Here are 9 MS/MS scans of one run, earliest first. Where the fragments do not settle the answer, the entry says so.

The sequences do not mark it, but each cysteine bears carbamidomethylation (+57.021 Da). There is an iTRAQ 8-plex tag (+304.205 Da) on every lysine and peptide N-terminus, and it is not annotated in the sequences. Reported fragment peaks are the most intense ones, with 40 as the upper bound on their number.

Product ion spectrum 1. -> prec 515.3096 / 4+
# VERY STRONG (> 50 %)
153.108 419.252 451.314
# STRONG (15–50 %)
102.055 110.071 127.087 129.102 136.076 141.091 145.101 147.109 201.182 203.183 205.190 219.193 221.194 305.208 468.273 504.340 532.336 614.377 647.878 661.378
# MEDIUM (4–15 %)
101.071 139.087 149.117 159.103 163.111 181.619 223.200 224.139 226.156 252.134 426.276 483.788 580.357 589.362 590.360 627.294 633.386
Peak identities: y1 at 451.314, y2 at 580.357, b1 at 419.252, b2^2 at 426.276, b5^2 at 590.360, b6^2 at 647.878, Imm-Q at 101.071, Imm-E at 102.055, tag ion at 305.208
Possible sequences:
#1 NKQSLDAIEK: more likely than not, 75%
#2 something unlisted: less likely, 25%

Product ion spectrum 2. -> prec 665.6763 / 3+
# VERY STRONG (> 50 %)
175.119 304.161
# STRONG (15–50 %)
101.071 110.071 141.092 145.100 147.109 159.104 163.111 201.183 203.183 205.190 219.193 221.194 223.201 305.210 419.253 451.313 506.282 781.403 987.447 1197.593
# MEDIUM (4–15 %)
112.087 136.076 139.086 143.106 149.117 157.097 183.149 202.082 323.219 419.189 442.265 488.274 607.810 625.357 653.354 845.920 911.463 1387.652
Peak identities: y1 at 175.119, y2 at 304.161, y3 at 419.189, y10^2 at 607.810, b1 at 419.253, b2 at 506.282, b3 at 653.354, b4 at 781.403, y8-NH3 at 987.447, y10-NH3 at 1197.593, b2-H2O at 488.274, a3 at 625.357, Imm-Q at 101.071, Imm-R-NH3 at 112.087, tag ion at 305.210
Possible sequences:
#1 NSFQPISNLRDDER: almost certain, 98%

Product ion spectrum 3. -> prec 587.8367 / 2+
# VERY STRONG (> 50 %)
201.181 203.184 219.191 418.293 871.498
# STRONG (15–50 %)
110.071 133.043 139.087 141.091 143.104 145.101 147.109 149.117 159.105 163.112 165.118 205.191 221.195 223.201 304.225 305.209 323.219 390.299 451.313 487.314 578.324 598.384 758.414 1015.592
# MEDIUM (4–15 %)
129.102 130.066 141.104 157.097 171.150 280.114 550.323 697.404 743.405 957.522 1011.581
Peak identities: no assignments
Possible sequences: no reliable match

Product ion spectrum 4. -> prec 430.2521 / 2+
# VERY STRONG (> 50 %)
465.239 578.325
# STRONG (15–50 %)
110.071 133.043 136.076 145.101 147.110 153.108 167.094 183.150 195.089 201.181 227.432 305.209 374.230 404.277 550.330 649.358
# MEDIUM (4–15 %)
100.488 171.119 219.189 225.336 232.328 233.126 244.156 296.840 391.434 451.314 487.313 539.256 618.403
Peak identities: no assignments
Possible sequences: none found

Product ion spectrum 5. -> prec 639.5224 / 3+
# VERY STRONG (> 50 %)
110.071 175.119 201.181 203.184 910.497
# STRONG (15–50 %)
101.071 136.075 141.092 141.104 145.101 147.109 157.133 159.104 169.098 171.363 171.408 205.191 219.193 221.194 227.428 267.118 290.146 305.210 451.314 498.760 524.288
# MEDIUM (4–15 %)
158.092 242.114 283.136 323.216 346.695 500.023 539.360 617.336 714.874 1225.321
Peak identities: no assignments
Possible sequences: unknown

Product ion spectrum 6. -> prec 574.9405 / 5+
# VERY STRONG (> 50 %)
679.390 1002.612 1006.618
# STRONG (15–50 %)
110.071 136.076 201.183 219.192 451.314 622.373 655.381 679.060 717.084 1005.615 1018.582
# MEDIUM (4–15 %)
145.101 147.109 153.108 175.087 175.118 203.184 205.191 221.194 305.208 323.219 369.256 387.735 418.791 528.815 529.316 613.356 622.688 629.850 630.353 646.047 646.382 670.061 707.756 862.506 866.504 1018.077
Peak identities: no assignments
Possible sequences: unassigned

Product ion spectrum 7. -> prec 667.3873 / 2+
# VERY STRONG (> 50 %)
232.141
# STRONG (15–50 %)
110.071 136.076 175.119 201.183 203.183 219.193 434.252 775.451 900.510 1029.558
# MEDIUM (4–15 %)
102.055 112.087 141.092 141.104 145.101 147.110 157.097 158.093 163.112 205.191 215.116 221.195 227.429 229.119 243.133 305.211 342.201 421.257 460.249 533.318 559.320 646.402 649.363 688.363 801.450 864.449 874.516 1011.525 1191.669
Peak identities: y1 at 175.119, y2 at 232.141, y4 at 460.249, y5 at 559.320, y6 at 688.363, y7 at 801.450, y8 at 900.510, b1 at 434.252, b2 at 533.318, b3 at 646.402, b4 at 775.451, b5 at 874.516, y1-NH3 at 158.093, y2-NH3 at 215.116, int(EV) at 229.119, int(LE) at 243.133, int(VLE) at 342.201, Imm-E at 102.055, Imm-R-NH3 at 112.087, tag ion at 305.211
Possible sequences:
#1 EVLEVLDGR: highly likely, 95%

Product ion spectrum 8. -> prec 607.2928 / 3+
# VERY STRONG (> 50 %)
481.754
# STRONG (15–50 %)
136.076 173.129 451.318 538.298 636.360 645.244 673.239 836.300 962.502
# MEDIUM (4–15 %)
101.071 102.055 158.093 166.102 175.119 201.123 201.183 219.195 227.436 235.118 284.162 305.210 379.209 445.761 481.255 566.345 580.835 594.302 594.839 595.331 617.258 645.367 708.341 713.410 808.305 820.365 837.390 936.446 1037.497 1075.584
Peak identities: no assignments
Possible sequences: no peptide assigned
Several fragments fit a peptide of similar m/z: MRPASDILTVTVENSQGFR [z=4] - y1 at 175.119, y3 at 379.209, y5 at 594.302, y6 at 708.341, y7 at 837.390, b6 at 962.502, y9 at 1037.497, b7 at 1075.584

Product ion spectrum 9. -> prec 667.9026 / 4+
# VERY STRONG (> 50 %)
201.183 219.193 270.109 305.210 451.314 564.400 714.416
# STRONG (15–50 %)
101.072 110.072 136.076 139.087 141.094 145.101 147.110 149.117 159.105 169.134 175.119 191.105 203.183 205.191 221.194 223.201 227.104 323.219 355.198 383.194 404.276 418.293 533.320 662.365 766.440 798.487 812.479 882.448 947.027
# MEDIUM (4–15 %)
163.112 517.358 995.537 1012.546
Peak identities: y1 at 451.314, y2 at 564.400, b1 at 418.293, b2 at 533.320, b3 at 662.365, b5 at 882.448, b6 at 995.537, b7^2 at 714.416, b9^2 at 812.479, b12^2 at 947.027, int(PGD) at 270.109, Imm-Y at 136.076, tag ion at 305.210
Possible sequences:
#1 IDEYGLKPVPGDLVLK: almost certain, 98%

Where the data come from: Material from Capra hircus was analysed. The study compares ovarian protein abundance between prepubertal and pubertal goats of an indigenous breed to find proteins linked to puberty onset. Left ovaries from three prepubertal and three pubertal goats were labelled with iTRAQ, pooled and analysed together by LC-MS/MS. Enzyme used for proteolysis: trypsin. The spectra were recorded on Q Exactive HF.